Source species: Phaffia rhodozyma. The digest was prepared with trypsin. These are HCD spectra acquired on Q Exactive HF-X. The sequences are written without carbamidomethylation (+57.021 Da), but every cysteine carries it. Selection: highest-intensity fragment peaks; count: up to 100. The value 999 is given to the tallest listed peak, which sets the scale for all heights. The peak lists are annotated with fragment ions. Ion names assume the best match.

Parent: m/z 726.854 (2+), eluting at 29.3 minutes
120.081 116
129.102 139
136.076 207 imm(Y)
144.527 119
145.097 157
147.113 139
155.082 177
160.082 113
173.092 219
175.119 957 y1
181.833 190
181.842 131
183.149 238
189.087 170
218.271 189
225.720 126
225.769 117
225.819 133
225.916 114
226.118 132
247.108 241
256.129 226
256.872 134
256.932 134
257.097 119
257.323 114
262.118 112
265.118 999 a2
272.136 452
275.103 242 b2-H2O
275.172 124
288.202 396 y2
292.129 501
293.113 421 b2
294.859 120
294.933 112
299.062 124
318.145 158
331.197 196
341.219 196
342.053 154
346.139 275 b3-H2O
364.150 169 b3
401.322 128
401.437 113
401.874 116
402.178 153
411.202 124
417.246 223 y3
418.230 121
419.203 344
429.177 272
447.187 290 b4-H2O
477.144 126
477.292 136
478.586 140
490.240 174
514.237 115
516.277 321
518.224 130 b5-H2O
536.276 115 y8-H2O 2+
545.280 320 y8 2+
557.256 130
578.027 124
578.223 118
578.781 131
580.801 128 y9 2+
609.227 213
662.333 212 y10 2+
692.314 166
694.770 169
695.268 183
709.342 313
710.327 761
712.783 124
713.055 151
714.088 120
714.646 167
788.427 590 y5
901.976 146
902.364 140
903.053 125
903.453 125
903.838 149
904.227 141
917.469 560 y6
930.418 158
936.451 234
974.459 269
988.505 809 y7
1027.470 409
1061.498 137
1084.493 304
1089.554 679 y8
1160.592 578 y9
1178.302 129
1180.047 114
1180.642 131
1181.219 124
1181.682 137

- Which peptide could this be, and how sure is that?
  EYATAEK(+114.04)EEIR [0.99]

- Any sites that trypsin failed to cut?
  Count: 0.

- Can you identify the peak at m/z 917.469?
  m/z 917.469 represents y6, namely the last 6 residues (EKEEIR), charge 1+.